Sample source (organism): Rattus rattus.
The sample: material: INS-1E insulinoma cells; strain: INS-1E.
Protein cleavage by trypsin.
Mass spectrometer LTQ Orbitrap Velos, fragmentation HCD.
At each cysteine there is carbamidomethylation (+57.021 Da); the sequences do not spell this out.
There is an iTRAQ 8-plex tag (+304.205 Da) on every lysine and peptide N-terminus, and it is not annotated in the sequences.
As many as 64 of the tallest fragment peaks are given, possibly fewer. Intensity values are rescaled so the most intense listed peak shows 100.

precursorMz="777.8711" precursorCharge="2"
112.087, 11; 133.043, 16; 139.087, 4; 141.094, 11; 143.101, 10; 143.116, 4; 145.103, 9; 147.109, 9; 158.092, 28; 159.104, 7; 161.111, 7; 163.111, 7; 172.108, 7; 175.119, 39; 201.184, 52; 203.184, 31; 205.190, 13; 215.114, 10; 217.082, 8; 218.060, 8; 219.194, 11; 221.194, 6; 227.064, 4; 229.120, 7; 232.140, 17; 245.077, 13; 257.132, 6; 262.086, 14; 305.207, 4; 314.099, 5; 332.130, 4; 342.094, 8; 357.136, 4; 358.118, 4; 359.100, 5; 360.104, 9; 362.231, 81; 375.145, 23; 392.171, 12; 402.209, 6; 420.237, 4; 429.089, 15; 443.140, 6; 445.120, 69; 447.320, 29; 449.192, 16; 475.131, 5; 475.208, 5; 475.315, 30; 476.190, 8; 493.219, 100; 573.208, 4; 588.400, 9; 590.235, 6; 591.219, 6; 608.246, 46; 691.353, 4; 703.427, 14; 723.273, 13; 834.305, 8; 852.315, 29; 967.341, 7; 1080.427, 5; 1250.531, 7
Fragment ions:
175.119 → y_1
232.140 → y_2
392.171 → y_3
493.219 → y_4
608.246 → y_5
723.273 → y_6
852.315 → y_7
967.341 → y_8
1080.427 → y_9
362.231 → b_1
475.315 → b_2
588.400 → b_3
703.427 → b_4
158.092 → y_1-17
215.114 → y_2-17
375.145 → y_3-17
475.208 → y_4-18
476.190 → y_4-17
590.235 → y_5-18
591.219 → y_5-17
834.305 → y_7-18
447.320 → a_2
217.082 → int. DT
218.060 → int. CG
227.064 → int. DE-18
229.120 → int. LD
245.077 → int. DE
262.086 → int. TC
342.094 → int. DED-18
360.104 → int. DED
475.131 → int. DEDD
112.087 → Imm-R-17
133.043 → Imm-C(cam)
305.207 → whole tag
Top hit: GLLDEDDTCGR, 99%
Modifications: only the fixed ones; Molecular formula: C55[13C]7H103N18[15N]O25S; Theoretical neutral mass: 1553.7298 Da; Backbone bonds with an ion: 10 of 10; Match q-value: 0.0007; Source protein: Junction plakoglobin (Jup, Q6P0K8); Residues the ladder does not order: none